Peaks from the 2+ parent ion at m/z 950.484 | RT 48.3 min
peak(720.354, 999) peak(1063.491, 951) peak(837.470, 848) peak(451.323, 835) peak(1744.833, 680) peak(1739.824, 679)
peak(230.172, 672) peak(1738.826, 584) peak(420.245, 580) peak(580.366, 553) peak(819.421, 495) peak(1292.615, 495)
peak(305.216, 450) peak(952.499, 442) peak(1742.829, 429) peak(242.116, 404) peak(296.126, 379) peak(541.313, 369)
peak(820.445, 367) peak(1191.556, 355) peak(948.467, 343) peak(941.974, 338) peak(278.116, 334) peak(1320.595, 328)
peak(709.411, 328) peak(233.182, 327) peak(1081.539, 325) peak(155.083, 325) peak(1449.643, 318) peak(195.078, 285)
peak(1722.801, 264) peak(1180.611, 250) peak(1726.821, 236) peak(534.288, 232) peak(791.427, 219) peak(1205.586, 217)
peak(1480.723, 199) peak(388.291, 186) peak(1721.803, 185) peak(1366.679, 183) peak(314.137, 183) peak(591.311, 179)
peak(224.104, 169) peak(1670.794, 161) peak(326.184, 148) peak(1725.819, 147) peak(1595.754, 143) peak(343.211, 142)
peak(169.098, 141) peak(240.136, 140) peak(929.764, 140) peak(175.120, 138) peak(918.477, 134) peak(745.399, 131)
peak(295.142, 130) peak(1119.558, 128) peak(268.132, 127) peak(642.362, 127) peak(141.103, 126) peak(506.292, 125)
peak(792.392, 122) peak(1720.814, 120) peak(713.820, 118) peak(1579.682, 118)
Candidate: [+304.2071]-DNGEVEDQEEK[+304.2071]
Est. probability: 99%
Alternative assignments: none
Modifications: a TMTpro tag on the N-terminus and a TMTpro tag on K11; Molecular formula: C66[13C]14H128N16[15N]4O32; Cleavages seen: 10 of 10; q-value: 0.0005; Source protein: SRSF protein kinase 2 (Srpk2, O54781); Protein's organism: Mus musculus; Neutral mass: 1898.953 Da; Order not fixed by the main ion series: none
Fragment assignments:
mz,ion
720.354,b4
1063.491,b7
837.470,y4
451.323,y1
420.245,b1
580.366,y2
819.421,b5
305.216,intact tag
952.499,y5
820.445,y4-17
1191.556,b8
948.467,b6
941.974,precursor-17(2+)
1320.595,b9
709.411,y3
1081.539,y6
1449.643,b10
1180.611,y7
534.288,b2
791.427,a5
1480.723,y10
1366.679,y9
591.311,b3
506.292,a2

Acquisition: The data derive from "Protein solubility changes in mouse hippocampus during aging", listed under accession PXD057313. The origin of the sample is Mus musculus. Experimental condition: run type: fraction series; material: hippocampus; fraction: 9. Digestion was done with trypsin. Precursors were fragmented using HCD; instrument: Orbitrap Exploris 480.